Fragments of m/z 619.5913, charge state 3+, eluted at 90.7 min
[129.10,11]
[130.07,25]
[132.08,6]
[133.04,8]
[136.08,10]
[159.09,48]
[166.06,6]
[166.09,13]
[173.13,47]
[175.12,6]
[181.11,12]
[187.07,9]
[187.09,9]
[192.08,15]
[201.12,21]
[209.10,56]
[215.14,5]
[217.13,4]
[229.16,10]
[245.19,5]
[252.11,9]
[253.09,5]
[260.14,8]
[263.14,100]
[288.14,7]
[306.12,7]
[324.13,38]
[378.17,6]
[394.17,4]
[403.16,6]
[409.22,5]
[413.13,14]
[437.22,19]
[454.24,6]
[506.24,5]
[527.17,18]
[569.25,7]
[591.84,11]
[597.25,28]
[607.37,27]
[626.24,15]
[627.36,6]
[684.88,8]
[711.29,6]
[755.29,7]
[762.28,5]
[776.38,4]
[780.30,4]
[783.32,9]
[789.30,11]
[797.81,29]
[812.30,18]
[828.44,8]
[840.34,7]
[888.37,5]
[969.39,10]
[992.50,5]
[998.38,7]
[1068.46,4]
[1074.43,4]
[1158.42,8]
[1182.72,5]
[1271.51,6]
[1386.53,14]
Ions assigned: 166.09 = y1, 263.14 = y2, 378.17 = y3, 789.30 = y6, 888.37 = y7, 1074.43 = y9, 209.10 = b2, 324.13 = b3, 437.22 = b4, 597.25 = b5, 783.32 = b6, 840.34 = b7, 969.39 = b8, 1068.46 = b9, 797.81 = b13++, 306.12 = b3-H2O, 181.11 = a2, 409.22 = a4, 569.25 = a5, 187.07 = internal GE, 252.11 = internal NH, 253.09 = internal HD, 413.13 = internal HC[Carbamidomethyl]D, 527.17 = internal NHC[Carbamidomethyl]D, 133.04 = C(cam) immonium, 159.09 = W immonium
Peptide: AHDLC[Carbamidomethyl]WGEVNHC[Carbamidomethyl]DPF
Match confidence: confident
Elemental formula: C80H109N23O25S2; Monoisotopic mass: 1855.7406 Da; Precursor error: +6.2 ppm; Share of listed intensity explained: 56%; Bond coverage: 11 of 14; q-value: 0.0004; Organism: Nematostella vectensis; Order not shown by the fragments: A1-H2, N10-C12

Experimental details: organism=Nematostella vectensis. The digestion used trypsin. The spectra come from Q Exactive, and fragmentation was by HCD.